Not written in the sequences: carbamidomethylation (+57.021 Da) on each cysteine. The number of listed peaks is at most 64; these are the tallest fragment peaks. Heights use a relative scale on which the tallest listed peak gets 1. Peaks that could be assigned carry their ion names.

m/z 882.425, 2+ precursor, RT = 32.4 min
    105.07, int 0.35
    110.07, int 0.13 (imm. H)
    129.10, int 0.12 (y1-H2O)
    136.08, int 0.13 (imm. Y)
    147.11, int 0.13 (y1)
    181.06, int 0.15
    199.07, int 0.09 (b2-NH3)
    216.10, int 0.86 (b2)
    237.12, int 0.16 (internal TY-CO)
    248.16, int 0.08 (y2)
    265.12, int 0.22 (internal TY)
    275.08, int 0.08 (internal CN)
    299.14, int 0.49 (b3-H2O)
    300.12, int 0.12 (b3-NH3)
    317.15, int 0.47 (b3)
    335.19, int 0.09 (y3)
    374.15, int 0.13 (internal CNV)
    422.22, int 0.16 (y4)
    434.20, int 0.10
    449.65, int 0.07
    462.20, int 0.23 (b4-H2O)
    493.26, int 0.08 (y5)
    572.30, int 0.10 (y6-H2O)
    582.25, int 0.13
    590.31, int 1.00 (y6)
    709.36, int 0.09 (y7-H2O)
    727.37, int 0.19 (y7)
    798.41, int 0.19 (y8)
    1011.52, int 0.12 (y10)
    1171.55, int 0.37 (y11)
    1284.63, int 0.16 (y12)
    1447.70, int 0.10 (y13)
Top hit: SQTYICNVAHPASSTK
Reliability: 99%
Competing matches: none found
Mods: only the fixed ones
Formula: C74H118N22O26S
Calculated monoisotopic mass: 1762.8308 Da
Explained intensity: 88%
Bond coverage: 13 of 15
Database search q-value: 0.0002
Observed mass: 1762.835 Da
Order not shown by the fragments: S1-Q2, N7-V8

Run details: The sample was sourced from Equus caballus. The sample: material: synovial fluid; extract: ProteoMiner depleted. The proteins were cleaved with trypsin. MS/MS acquired on Q Exactive.